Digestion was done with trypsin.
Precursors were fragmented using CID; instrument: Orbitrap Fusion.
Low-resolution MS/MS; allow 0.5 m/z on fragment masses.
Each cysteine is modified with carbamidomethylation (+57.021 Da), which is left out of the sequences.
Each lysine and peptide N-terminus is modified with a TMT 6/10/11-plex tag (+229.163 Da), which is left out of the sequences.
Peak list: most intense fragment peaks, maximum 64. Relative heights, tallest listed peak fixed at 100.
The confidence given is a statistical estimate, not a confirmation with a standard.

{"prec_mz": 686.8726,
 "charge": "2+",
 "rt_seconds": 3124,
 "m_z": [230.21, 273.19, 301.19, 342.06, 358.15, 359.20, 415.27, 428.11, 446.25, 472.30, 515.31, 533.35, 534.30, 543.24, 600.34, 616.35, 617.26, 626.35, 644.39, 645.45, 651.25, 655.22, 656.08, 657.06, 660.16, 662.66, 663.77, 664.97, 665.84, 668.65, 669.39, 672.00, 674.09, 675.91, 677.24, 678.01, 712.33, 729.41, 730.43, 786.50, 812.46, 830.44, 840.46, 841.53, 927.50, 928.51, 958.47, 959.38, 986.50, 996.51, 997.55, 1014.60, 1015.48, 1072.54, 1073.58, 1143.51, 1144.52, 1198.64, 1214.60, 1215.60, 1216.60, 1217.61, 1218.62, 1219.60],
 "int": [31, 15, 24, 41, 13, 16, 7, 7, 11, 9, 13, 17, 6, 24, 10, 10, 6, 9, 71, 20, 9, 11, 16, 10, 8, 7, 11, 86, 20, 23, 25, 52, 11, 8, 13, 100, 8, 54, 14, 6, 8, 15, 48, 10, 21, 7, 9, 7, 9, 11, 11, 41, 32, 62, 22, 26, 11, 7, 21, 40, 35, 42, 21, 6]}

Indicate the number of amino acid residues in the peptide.
It contains 13 residues.

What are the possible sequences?
AGGGATPVSSPSR
Estimated confidence: confident

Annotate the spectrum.
678.01 parent-H2O 2+; 644.39 b6; 1072.54 y12; 729.41 y7; 840.46 b8; 1014.60 b10; 1015.48 y11; 301.19 b1; 543.24 b5; 1073.58 y12 13C; 927.50 b9; 645.45 b6 13C; 533.35 y5; 359.20 y3; 273.19 a1; 830.44 y8; 730.43 y7 13C; 515.31 a5; 358.15 b2; 996.51 b10-H2O; 446.25 y4; 616.35 a6; 841.53 b8 13C; 626.35 b6-H2O; 986.50 a10; 958.47 y10; 472.30 b4; 712.33 y7-NH3; 1198.64 b12; 415.27 b3; 428.11 y4-H2O; 928.51 b9 13C; 534.30 y5 13C

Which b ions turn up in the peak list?
b1, b2, b3, b4, b5, b6, b8, b9, b10 and b12.